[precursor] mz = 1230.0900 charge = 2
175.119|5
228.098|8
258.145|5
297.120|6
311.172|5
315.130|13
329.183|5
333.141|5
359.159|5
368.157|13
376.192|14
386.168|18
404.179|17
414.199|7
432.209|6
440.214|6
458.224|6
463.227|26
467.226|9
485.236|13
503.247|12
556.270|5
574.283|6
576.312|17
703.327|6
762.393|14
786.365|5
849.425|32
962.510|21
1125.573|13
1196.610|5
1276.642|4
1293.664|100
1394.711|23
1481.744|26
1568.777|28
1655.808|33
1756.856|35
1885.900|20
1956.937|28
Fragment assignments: y1 175.119, b3-18 228.098, internal-SAV 258.145, b4-18 315.130, internal-SAVA 329.183, b4 333.141, y4 376.192, b5-18 386.168, b5 404.179, y5 463.227, b6-18 485.236, b6 503.247, b7-18 556.270, b7 574.283, y6 576.312, b8 703.327, y7 762.393, b9-18 786.365, y8 849.425, y9 962.510, y10 1125.573, y11 1196.610, y12-17 1276.642, y12 1293.664, y13 1394.711, y14 1481.744, y15 1568.777, y16 1655.808, y17 1756.856, y18 1885.900, y19 1956.937
First choice: ASSSAVAETSSSTPAYLSWLSGGSR (firm, 99%)
Modifications: none; Elemental formula: C104H163N29O40; Calculated monoisotopic mass: 2458.1612 Da; Error: +1.7 ppm; Backbone bonds with an ion: 19 of 24; Precursor neutral mass: 2458.165 Da

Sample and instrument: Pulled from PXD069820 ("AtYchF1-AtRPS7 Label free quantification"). Organism of origin: Arabidopsis thaliana. The sample: material: whole seedlings; time: 11 days old. For digestion, trypsin was used. Acquired on Orbitrap Fusion Lumos with HCD.